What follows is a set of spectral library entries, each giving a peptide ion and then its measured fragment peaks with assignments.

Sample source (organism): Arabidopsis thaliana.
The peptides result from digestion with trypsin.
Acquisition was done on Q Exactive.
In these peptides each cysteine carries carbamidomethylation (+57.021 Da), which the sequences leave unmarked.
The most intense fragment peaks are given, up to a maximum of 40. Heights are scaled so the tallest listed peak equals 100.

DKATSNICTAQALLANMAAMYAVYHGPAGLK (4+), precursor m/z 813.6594
120.082 : 38
129.103 : 44 = y1-H2O
133.044 : 22 = C(cam) immonium
136.076 : 22 = Y immonium
173.093 : 22 = int. AT
185.129 : 22 = int. AL
186.088 : 28 = int. AN
200.104 : 32 = int. AQ
226.120 : 21 = b2-H2O
246.092 : 21 = int. NM
274.124 : 21 = int. IC
299.173 : 27 = int. LAN
317.130 : 44 = int. ANM
388.167 : 39 = int. NIC
485.309 : 29 = y5
542.333 : 100 = y6
617.294 : 46 = b6
631.299 : 57 = b12 2+
652.290 : 23
679.396 : 66 = y7
689.359 : 20 = y13 2+
724.875 : 38 = y14 2+
730.378 : 52 = b7
790.397 : 23 = y15 2+
842.457 : 84 = y8
847.418 : 37 = y16 2+
882.937 : 61 = y17 2+
939.478 : 39 = y18 2+
941.523 : 55 = y9
945.549 : 25
991.457 : 20 = b9
996.526 : 26
1012.563 : 90 = y10
1062.494 : 28 = b10
1092.609 : 24
1175.628 : 95 = y11
1261.592 : 32 = b12
1306.668 : 63 = y12
1377.706 : 66 = y13
1448.746 : 43 = y14
Estimated probability: 98%

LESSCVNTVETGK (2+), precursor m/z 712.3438
129.103 : 14 = y1-H2O
130.087 : 8 = y1-NH3
133.044 : 15 = C(cam) immonium
136.076 : 3
147.114 : 11 = y1
197.130 : 6
199.073 : 3
201.125 : 6 = int. TV
204.135 : 20 = y2
215.140 : 100 = a2
226.083 : 3
232.113 : 8
243.135 : 72 = b2
248.071 : 6 = int. SC
305.183 : 36 = y3
312.157 : 6 = b3-H2O
315.167 : 6 = int. VNT
317.093 : 10 = int. SSC-H2O
330.168 : 11 = b3
335.104 : 6 = int. SSC
343.161 : 6
416.215 : 11 = y4-H2O
434.227 : 35 = y4
468.145 : 3
533.295 : 22 = y5
634.346 : 22 = y6
649.327 : 23
730.346 : 7
731.355 : 8 = y7-NH3
748.388 : 59 = y7
830.438 : 5
847.457 : 39 = y8
1007.487 : 24 = y9
1076.501 : 3 = y10-H2O
1094.519 : 21 = y10
1163.535 : 6 = y11-H2O
1164.541 : 8 = y11-H2O isotope
1181.554 : 66 = y11
1292.589 : 3 = y12-H2O
1310.583 : 7
Estimated probability: 99%

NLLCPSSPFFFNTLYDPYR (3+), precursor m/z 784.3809
120.082 : 44 = F immonium
131.119 : 4
136.076 : 4 = Y immonium
167.082 : 4
175.120 : 12 = y1
183.113 : 5
200.140 : 30 = a2
217.135 : 6 = int. PF-CO
228.136 : 24 = b2
245.129 : 7 = int. PF
254.115 : 5
262.120 : 4 = int. FN
267.151 : 4
274.123 : 7 = int. LC
313.225 : 4 = a3
341.220 : 27 = b3
388.166 : 4
392.198 : 6 = int. PFF
414.146 : 4
418.211 : 7 = y3-NH3
435.237 : 100 = y3
501.251 : 7 = b4
516.251 : 3 = int. PSSPF
550.264 : 12 = y4
713.329 : 33 = y5
754.359 : 5 = b7-H2O
755.352 : 3
772.371 : 3 = b7
826.414 : 19 = y6
927.462 : 15 = y7
1023.491 : 5 = y8-H2O
1024.482 : 7 = y8-NH3
1041.506 : 17 = y8
1170.567 : 4 = y9-H2O
1171.555 : 7 = y9-NH3
1188.571 : 10 = y9
1318.615 : 4 = y10-NH3
1335.642 : 6 = y10
1562.743 : 4 = y12-NH3
1579.764 : 4 = y12
Estimated probability: 99%

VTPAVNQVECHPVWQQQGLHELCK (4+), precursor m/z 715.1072
128.108 : 44
129.103 : 26 = y1-H2O
141.103 : 56 = int. PA-CO
169.098 : 100 = int. PA
173.130 : 67 = a2
201.125 : 50 = b2
243.110 : 29 = int. NQ
268.167 : 25 = int. PAV
307.145 : 30 = y2
342.177 : 11 = int. VNQ
420.228 : 12 = y3
549.272 : 22 = y4
570.307 : 11
616.301 : 12
665.076 : 32 = y22 4+
665.329 : 62 = y22 4+ isotope
665.581 : 40 = y22 4+ 2nd isotope
686.336 : 37 = y5
773.363 : 11
797.716 : 12
811.917 : 41 = y13 2+
812.405 : 48
830.731 : 10
837.391 : 11
856.441 : 39 = y7
857.434 : 12
886.442 : 20 = y22 3+
886.761 : 25
967.464 : 19 = y8-NH3
984.491 : 11 = y8
1004.478 : 10
1024.978 : 21 = y16 2+
1035.473 : 21
1074.519 : 39 = y17 2+
1075.007 : 29
1112.549 : 19 = y9
1195.553 : 22 = y19 2+
1426.681 : 12 = y11
1427.705 : 9
1623.805 : 10
Estimated probability: 99%